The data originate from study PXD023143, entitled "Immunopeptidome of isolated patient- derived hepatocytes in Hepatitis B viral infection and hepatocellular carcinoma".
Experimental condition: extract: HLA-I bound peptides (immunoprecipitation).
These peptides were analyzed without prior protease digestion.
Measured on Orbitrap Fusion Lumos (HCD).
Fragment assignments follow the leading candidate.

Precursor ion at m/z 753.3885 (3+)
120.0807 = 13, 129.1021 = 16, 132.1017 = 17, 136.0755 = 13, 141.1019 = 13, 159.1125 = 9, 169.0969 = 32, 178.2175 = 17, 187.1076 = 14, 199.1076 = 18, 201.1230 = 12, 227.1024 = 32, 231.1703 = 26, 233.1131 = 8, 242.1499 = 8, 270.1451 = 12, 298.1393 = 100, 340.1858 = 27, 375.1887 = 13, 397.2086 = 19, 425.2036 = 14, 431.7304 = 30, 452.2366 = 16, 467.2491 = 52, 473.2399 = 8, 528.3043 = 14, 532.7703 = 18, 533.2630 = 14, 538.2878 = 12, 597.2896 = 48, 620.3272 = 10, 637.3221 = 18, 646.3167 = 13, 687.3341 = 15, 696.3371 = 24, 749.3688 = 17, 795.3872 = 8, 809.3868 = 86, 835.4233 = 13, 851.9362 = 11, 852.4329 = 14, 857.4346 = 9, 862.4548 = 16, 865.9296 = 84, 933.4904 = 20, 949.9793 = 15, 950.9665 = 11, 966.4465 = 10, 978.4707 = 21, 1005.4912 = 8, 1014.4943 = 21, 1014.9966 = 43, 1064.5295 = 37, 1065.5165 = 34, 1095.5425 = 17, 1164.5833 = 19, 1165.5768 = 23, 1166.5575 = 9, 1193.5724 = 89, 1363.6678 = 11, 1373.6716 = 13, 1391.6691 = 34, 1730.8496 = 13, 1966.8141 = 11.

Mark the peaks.
132.10  y1 +L
231.17  y2 +V
528.30  y5 +PAE
452.24  b4
620.33  b6 +PA
749.37  b7 +E
375.19  b7++
862.45  b8 +L
431.73  b8++
933.49  b9 +A
467.25  b9++
1064.53  b10 +M
532.77  b10++
1193.57  b11 +E
597.29  b11++
1391.67  b13 +PT
696.34  b13++
809.39  b15++ +PE
1730.85  b16 +L
865.93  b16++
949.98  b18++ +PA
1014.49  b19++ +E
1373.67  b13-H2O
687.33  b13-H2O++
1005.49  b19-H2O++
1165.58  a11
141.10  internal PA-CO
169.10  internal PA
199.11  internal PT
227.10  internal EP
298.14  internal PAE
340.19  internal PEL
397.21  internal PAEV
425.20  internal EPTP
538.29  internal PTPEL
637.32  internal PELPAE
1015.00  b19++ isotope

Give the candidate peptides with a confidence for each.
{"SARHPAELAMEPTPELPAEVL": 0.99}